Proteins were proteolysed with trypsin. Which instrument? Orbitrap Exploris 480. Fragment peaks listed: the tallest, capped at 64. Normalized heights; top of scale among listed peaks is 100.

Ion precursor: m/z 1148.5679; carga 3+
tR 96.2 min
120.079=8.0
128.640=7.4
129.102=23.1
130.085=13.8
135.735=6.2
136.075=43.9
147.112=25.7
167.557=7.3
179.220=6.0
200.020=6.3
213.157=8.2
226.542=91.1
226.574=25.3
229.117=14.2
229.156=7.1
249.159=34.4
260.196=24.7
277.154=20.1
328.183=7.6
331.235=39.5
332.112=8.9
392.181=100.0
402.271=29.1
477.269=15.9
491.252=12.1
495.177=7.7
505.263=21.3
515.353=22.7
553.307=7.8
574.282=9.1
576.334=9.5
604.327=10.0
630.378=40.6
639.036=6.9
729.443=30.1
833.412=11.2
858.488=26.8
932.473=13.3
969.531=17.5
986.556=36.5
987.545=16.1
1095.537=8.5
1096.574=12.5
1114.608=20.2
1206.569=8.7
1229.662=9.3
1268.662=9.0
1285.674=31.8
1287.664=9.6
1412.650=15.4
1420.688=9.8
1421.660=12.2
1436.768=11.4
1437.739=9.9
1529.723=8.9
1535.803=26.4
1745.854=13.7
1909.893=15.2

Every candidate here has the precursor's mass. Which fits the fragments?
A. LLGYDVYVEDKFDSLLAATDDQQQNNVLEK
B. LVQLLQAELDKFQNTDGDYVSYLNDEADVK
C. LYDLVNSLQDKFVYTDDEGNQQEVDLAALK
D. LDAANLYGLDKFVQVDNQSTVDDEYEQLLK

LYDLVNSLQDKFVYTDDEGNQQEVDLAALK, option C.

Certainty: high, 99%
Peak identities: {"120.08": "imm(F)", "129.10": "y(1)-H2O", "130.09": "y(1)-NH3", "136.08": "imm(Y)", "147.11": "y(1)", "213.16": "int(LV)", "229.12": "int(DL)", "249.16": "a(2)", "260.20": "y(2)", "277.15": "b(2)", "328.18": "int(DLV)", "331.24": "y(3)", "392.18": "b(3)", "402.27": "y(4)", "477.27": "a(4)", "491.25": "int(YDLV)", "505.26": "b(4)", "515.35": "y(5)", "576.33": "a(5)", "604.33": "b(5)", "630.38": "y(6)", "729.44": "y(7)", "858.49": "y(8)", "969.53": "y(9)-NH3", "986.56": "y(9)", "1114.61": "y(10)", "1268.66": "y(12)-NH3", "1285.67": "y(12)", "1420.69": "y(25)++", "1529.72": "y(14)", "1535.80": "b(13)"}